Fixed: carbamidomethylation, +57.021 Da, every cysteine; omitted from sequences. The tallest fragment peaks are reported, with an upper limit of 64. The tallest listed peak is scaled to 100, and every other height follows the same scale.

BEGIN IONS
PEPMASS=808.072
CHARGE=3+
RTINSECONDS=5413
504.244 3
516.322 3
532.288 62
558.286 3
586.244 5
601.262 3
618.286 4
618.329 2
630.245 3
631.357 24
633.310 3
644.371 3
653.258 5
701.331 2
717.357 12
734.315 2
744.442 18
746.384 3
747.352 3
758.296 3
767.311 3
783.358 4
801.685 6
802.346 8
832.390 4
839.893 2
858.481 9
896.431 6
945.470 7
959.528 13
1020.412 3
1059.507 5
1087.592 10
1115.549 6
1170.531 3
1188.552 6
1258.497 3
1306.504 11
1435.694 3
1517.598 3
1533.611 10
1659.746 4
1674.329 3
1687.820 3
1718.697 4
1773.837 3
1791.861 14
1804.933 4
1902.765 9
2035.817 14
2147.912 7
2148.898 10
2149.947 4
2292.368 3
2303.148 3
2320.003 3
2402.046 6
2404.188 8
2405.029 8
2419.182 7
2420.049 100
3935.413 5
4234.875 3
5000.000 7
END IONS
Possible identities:
#1 FDGALNVDLNEFQTNLVPYPR (99%)
Modified residues: none | Elemental formula: C110H164N28O34 | Share of listed intensity explained: 39% | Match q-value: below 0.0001 | Observed mass: 2421.194 Da
Annotation: {"y4": 532.288, "y5": 631.357, "y6": 744.442, "b16": 1791.861, "y8": 959.528, "b7": 717.357, "y9": 1087.592, "y7": 858.481, "b9": 945.470, "b11": 1188.552, "b10": 1059.507, "y15": 1804.933, "b8": 832.390, "b6": 618.286, "b6-NH3": 601.262, "b16-H2O": 1773.837, "b5": 504.244, "b11-H2O": 1170.531}

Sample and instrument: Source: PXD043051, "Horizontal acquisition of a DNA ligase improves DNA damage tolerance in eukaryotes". The sample analysed here came from Adineta vaga. Digestion protease: trypsin. The mass spectrometer was timsTOF Pro.